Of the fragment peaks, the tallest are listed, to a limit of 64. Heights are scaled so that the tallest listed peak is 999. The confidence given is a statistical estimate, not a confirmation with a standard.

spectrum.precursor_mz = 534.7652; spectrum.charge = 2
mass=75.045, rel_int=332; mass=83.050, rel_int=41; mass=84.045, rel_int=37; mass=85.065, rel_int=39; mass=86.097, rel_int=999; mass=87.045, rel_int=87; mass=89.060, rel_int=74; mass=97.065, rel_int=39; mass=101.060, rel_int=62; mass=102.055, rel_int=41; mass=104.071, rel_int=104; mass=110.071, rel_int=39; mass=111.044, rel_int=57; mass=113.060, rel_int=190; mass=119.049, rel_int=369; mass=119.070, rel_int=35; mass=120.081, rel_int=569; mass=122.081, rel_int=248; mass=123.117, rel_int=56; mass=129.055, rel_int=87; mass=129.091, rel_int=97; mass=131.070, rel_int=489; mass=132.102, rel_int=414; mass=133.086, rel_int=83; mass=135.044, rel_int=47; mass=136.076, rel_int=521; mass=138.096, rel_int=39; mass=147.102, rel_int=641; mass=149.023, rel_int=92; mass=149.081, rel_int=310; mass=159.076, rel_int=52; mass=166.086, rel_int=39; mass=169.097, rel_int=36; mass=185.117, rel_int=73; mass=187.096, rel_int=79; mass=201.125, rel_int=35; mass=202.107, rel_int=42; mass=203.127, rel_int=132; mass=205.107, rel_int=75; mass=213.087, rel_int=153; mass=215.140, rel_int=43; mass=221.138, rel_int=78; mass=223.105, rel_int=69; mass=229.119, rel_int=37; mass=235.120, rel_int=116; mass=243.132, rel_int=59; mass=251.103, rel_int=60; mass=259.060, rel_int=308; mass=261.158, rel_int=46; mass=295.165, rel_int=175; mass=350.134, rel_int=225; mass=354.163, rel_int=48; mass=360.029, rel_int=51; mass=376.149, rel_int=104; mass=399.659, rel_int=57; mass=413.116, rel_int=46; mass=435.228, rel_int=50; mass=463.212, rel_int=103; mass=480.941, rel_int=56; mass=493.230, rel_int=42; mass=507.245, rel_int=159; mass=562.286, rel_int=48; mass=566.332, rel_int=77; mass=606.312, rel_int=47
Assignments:
86.097  immonium L/I
120.081  immonium F
132.102  y1
136.076  immonium Y
295.165  y2
350.134  b3
376.149  int PDY
507.245  y4
562.286  b5
606.312  y5
Shortlist: {"SDFLVPDYL": "98%"}
Modified residues: none | Chemical formula: C51H73N9O16 | Calculated monoisotopic mass: 1067.5175 Da | Precursor mass error: -1.6 ppm | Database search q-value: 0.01 | Protein's organism: Homo sapiens | Measured neutral mass: 1067.516 Da | Residues whose order the peaks leave open: S1-F3, P6-D7

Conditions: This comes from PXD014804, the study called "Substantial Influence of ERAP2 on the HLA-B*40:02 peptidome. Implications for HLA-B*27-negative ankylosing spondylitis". The sample analysed here came from Homo sapiens. Which protease was used? None; the peptides were measured undigested. Acquisition: HCD on Q Exactive.